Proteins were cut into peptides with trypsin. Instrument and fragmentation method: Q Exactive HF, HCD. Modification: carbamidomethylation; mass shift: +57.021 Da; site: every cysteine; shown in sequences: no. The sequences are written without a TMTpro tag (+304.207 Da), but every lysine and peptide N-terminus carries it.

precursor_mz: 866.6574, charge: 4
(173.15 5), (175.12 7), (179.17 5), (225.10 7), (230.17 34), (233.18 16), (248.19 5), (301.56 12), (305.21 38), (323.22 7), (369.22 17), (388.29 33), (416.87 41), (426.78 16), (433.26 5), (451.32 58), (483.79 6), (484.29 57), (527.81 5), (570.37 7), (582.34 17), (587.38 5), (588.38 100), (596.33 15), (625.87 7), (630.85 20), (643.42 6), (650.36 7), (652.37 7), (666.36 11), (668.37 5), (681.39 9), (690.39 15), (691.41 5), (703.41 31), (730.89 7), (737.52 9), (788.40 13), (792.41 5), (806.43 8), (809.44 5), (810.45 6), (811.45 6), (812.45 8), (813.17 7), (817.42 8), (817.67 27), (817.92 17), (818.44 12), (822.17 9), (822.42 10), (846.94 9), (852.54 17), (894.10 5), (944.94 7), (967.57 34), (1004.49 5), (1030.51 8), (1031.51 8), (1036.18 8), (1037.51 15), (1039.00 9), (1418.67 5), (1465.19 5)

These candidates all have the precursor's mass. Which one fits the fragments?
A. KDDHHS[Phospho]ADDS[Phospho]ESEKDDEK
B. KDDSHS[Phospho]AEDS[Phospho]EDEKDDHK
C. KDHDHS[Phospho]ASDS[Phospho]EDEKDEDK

Best fit: B

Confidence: near certain, 99%
Peaks accounted for:
int. SH: 225.10
cleaved tag: 305.21
b2^2: 426.78
y1: 451.32
b3^2: 484.29
b4^2: 527.81
y2-18: 570.37
y2: 588.38
b5^2: 596.33
y5^2: 625.87
b6-98^2: 630.85
b7-98^2: 666.36
y6-18^2: 681.39
y6^2: 690.39
y3: 703.41
b8-98^2: 730.89
b1: 737.52
b9-98^2: 788.40
int. DEKD: 792.41
y4: 818.44
y9-98^2: 846.94
b2: 852.54
b3: 967.57
y12-98^2: 1004.49